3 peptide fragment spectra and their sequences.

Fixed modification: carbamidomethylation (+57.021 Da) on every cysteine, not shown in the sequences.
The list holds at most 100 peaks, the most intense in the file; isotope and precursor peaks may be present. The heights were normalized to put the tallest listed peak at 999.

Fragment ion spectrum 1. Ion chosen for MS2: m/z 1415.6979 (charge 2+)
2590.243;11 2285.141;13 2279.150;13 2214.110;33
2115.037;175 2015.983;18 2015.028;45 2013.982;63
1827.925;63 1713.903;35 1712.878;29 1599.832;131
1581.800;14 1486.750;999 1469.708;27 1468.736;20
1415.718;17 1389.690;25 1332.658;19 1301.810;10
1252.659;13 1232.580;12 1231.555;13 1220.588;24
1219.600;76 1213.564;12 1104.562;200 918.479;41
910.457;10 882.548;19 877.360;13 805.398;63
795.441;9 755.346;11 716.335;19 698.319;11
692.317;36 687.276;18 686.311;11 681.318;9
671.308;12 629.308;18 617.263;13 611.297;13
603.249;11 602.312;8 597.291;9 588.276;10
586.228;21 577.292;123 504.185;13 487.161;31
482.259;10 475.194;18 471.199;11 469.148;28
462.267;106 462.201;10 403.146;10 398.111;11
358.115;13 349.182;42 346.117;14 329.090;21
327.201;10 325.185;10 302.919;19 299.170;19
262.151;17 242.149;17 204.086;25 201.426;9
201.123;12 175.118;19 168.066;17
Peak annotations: 175.118 is y1 +R; 262.151 is y2 +S; 349.182 is y3 +S; 462.267 is y4 +I; 577.292 is y5 +D; 692.317 is y6 +D; 805.398 is y7 +L; 918.479 is y8 +L; 1104.562 is y9 +W; 1219.600 is y10 +D; 1332.658 is y11 +I; 1389.690 is y12 +G; 1486.750 is y13 +P; 1599.832 is y14 +L; 1827.925 is y16 +DL; 2013.982 is y18 +GE; 2115.037 is y19 +T; 2214.110 is y20 +V; 2285.141 is y21 +A; 242.149 is b2 +IQ; 299.170 is b3 +G; 617.263 is b6 +CSA; 716.335 is b7 +V; 1231.555 is b12; 1468.736 is y13-H2O; 1469.708 is y13-NH3; 1581.800 is y14-H2O; 698.319 is b7-H2O; 1213.564 is b12-H2O; 201.123 is int VT; 346.117 is int QGC; 403.146 is int TGED
Top hit: IQGCSAVTGEDLLPGIDWLLDDISSR (high, 99%)
Error: -1.5 ppm | Share of listed intensity explained: 78% | Bonds covered: 21 of 25 | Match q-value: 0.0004

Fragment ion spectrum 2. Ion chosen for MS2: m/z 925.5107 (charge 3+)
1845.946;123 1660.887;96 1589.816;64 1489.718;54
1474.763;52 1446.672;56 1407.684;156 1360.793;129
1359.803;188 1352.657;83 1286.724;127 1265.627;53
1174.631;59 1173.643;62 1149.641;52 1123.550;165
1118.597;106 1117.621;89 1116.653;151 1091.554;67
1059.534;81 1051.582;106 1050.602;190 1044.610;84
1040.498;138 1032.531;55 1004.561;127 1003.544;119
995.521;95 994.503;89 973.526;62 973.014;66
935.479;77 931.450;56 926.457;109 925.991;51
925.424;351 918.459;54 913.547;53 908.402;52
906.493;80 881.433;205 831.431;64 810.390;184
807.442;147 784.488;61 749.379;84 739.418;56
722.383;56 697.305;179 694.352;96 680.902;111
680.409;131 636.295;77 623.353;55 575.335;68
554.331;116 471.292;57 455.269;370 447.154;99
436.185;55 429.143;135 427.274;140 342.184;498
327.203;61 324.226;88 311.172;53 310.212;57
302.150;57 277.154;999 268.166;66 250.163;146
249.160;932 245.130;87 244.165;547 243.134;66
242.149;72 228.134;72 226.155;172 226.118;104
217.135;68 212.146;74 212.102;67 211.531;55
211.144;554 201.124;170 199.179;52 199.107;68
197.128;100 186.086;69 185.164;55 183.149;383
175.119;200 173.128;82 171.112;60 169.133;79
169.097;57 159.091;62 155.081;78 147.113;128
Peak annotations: 147.113 is y1 +K; 244.165 is y2 +P; 471.292 is y4 +NI; 784.488 is y7 +SLL; 913.547 is y8 +E; 1050.602 is y9 +H; 1149.641 is y10 +V; 575.335 is y10(2+); 1359.803 is y12 +PL; 680.409 is y12(2+); 1660.887 is y15 +ADD; 1845.946 is y17 +NA; 973.014 is y18(2+) +V; 277.154 is b2 +IY; 226.155 is y2-H2O; 623.353 is y11-NH3(2+); 455.269 is b4-H2O; 249.160 is a2; 310.212 is int VPL; 327.203 is int LVN; 342.184 is int PLM; 250.163 is a2 isotope
Top hit: IYVPLMLVNAADDPLVHESLLNIPK (high, 99%)
Error: +0.5 ppm | Share of listed intensity explained: 39% | Bonds covered: 12 of 24 | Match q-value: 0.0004 | Protein match: Monoacylglycerol lipase ABHD2 (Abhd2, G3IAQ4)

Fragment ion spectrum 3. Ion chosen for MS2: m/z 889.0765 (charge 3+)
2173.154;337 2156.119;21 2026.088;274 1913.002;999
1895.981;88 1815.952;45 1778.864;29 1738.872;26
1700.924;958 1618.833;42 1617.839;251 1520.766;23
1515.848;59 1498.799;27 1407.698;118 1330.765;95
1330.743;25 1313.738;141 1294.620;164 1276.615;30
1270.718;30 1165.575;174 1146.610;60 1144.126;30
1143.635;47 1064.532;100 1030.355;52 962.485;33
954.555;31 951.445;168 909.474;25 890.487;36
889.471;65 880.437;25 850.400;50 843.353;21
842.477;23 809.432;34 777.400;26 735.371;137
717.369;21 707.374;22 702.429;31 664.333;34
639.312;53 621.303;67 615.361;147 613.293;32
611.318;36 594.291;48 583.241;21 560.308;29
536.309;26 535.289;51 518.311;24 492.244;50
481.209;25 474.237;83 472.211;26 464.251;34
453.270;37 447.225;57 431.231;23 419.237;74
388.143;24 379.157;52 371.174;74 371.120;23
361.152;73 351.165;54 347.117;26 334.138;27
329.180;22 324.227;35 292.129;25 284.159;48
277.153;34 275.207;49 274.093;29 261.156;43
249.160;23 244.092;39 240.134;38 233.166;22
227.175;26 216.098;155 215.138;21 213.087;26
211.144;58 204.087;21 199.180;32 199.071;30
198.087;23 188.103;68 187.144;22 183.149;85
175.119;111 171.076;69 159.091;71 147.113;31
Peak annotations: 147.113 is y1 +K; 275.207 is y2 +K; 535.289 is y4 +ME; 664.333 is y5 +E; 735.371 is y6 +A; 850.400 is y7 +D; 951.445 is y8 +T; 1064.532 is y9 +L; 1165.575 is y10 +T; 1294.620 is y11 +E; 1407.698 is y12 +L; 1617.839 is y14 +PL; 216.098 is b2 +NT; 388.143 is b4 +GD; 1276.615 is y11-H2O; 880.437 is y15-H2O(2+); 198.087 is b2-H2O; 199.071 is b2-NH3; 371.120 is b4-NH3; 188.103 is a2; 244.092 is int GDA; 324.227 is int PLL; 371.174 is int CPL; 453.270 is int PLLE; 159.091 is imm(W); 1618.833 is y14 isotope
Top hit: NTGDADQWCPLLETLTDAEMEKK (high, 99%)
Error: +1.1 ppm | Share of listed intensity explained: 26% | Bonds covered: 14 of 22 | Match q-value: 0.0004

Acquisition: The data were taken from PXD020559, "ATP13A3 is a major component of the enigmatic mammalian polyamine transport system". The sample is from Cricetulus griseus. The digestion used trypsin. Measurements were performed with Q Exactive HF as the instrument. Where isotope peaks gave a fragment's charge, it was converted to its singly charged m/z.